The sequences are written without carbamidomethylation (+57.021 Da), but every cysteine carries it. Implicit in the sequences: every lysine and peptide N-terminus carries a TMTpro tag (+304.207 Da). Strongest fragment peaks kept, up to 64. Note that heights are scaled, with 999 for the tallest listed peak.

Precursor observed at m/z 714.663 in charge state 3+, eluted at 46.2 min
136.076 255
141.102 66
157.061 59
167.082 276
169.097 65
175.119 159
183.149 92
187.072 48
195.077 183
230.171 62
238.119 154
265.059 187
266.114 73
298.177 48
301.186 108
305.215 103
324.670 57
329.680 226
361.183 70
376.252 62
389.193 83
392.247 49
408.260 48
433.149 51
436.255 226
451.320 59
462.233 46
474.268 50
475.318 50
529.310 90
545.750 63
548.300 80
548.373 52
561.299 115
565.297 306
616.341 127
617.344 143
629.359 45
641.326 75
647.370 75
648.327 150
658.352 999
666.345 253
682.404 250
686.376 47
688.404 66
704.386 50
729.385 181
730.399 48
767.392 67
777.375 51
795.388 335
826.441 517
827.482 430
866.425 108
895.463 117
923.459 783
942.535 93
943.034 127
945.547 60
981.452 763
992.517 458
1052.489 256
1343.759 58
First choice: METEADAPS[Phospho]PAPSLGER
Probability: 99%
Molecular formula: C80[13C]7H142N21[15N]2O35PS
Cleavages seen: 14 of 16
Source protein: Chromodomain-helicase-DNA-binding protein 3 (CHD3, Q12873)
Position in protein: 1593-1609
Taxon: Homo sapiens
Order not fixed by the main ion series: P8-S9, G15-E16
Peaks accounted for: 141.102 -> internal-AP-CO; 169.097 -> internal-AP; 175.119 -> y1; 187.072 -> internal-AD; 265.059 -> internal-PS[Phospho]; 298.177 -> internal-PSL; 305.215 -> whole tag; 329.680 -> y6++; 361.183 -> y3; 408.260 -> a1; 433.149 -> internal-APS[Phospho]P; 436.255 -> b1; 474.268 -> y4; 545.750 -> y10++; 561.299 -> y5; 565.297 -> b2; 641.326 -> y6-NH3; 658.352 -> y6; 666.345 -> b3; 729.385 -> y7; 767.392 -> a4; 777.375 -> b4-H2O; 795.388 -> b4; 826.441 -> y8; 866.425 -> b5; 895.463 -> y9-H3PO4; 981.452 -> b6; 992.517 -> y10-H3PO4; 1052.489 -> b7

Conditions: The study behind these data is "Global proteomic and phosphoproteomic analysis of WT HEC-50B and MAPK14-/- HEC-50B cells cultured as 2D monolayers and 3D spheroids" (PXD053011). Species of origin: Homo sapiens. Sample conditions: strain: HEC-50B; material: cells; time: 12 days culture; extract: phosphopeptides (Fe-NTA enrichment); mixed conditions: wild type and MAPK14 knockout, 2D monolayer and 3D spheroid; fraction: 3. Protein digestion was performed with trypsin. Spectra were acquired by HCD fragmentation; the instrument was Orbitrap Exploris 480.